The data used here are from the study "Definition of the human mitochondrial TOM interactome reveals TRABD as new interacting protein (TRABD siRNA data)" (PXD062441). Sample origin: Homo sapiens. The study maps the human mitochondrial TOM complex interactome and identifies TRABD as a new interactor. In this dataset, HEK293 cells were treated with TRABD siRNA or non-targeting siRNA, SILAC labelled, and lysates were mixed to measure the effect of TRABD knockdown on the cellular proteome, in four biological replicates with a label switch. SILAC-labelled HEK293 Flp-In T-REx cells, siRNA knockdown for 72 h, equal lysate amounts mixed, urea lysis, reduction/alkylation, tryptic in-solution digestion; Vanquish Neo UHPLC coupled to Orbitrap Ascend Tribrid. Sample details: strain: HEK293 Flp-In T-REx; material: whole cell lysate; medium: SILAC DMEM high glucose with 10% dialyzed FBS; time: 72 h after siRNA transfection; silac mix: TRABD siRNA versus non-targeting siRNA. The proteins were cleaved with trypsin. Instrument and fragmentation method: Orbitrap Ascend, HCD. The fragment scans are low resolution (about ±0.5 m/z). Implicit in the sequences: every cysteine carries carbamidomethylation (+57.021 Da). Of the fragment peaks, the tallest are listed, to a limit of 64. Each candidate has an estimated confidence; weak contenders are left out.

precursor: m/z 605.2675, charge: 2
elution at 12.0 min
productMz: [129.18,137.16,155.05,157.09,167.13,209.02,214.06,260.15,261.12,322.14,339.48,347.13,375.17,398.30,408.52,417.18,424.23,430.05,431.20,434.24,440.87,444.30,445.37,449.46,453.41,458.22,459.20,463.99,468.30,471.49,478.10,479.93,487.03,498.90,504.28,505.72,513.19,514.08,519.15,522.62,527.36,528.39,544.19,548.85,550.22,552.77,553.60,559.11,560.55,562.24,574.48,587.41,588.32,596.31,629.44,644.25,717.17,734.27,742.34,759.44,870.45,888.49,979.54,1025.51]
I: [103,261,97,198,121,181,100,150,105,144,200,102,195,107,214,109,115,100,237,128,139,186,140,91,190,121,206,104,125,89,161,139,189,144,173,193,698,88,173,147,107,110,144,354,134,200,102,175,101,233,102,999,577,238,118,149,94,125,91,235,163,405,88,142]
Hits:
#1 LAHEDAECEK[+8.0142], 99%
Modifications: a heavy SILAC label on K10 | Formula: C42[13C]6H76N12[15N]2O20S | Theoretical neutral mass: 1208.5223 Da | Intensity explained: 30% | Bonds covered: 7 of 9 | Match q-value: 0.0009 | Protein: ATP-binding cassette sub-family F member 2 (ABCF2, Q9UG63) | Protein's organism: Homo sapiens | Precursor neutral mass: 1208.520 Da
Annotated peaks: y1-H2O 137.16, y1 155.05, a2 157.09, b2-H2O 167.13, b3 322.14, y3 444.30, y8^2 513.19, y9^2 548.85, precursor-H2O^2 596.31, y5 644.25, y6-NH3 742.34, y6 759.44, y7-H2O 870.45, y7 888.49, y8 1025.51